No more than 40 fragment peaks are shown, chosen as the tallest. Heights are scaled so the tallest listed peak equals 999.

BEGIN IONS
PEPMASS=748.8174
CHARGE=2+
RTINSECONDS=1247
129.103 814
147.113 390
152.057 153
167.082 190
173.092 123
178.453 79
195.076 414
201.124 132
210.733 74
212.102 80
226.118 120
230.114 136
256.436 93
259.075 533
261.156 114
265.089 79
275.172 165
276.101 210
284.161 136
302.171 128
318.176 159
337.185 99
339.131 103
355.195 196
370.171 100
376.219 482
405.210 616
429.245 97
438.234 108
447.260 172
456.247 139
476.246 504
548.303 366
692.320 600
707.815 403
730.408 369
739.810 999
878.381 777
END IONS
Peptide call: QM[Oxidation]QNTGESEASGNK
Match probability: 99%
Modified residues: oxidation on M2
Calculated monoisotopic mass: 1495.6209 Da
Intensity explained: 55%
Bond coverage: 8 of 13
Protein's organism: Homo sapiens
Fragment assignments: y(1) (147.11), y(2) (261.16), y(3) (318.18), y(4) (405.21), y(5) (476.25), y(7) (692.32), y(9) (878.38), b(2) (276.10), y(1)-H2O (129.10), b(2)-CH4SO (212.10), b(2)-NH3 (259.08), prec-H2O++ (739.81)

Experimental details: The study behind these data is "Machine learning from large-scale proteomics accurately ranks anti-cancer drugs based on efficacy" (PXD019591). The sample comes from Homo sapiens. Sample details: material: cancer cell line. The protease used was trypsin. The mass spectrometer was Q Exactive Plus.